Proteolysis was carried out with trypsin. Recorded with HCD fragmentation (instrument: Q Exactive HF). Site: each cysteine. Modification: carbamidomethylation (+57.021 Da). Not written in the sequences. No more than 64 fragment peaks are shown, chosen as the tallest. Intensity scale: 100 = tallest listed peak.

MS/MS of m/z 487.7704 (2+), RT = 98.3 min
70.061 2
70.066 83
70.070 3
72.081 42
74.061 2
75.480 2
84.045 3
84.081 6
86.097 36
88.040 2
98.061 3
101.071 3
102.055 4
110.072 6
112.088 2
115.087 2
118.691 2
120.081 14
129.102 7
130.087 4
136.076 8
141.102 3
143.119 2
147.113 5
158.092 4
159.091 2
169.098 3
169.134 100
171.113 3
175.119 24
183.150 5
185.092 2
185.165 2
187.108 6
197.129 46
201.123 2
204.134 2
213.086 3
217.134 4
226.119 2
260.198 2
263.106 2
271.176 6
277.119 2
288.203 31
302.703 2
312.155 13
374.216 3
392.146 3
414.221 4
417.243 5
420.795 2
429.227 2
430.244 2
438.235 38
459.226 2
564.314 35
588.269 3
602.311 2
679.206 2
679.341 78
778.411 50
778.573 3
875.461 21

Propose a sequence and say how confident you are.
VPVDFEIR 0.99

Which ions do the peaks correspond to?
imm(P) (70.07), imm(V) (72.08), imm(E-H2O) (84.05), imm(L/I) (86.10), imm(D) (88.04), imm(E) (102.06), imm(R-NH3) (112.09), imm(F) (120.08), y1-NH3 (158.09), a2 (169.13), y1 (175.12), b2 (197.13), y2-NH3 (271.18), internal FE (277.12), y2 (288.20), internal PVD (312.16), internal DFE (392.15), y3 (417.24), y7-H2O 2+ (429.23), y7 2+ (438.24), internal PVDF (459.23), y4 (564.31), internal PVDFE (588.27), y5 (679.34), y6 (778.41), y7 (875.46)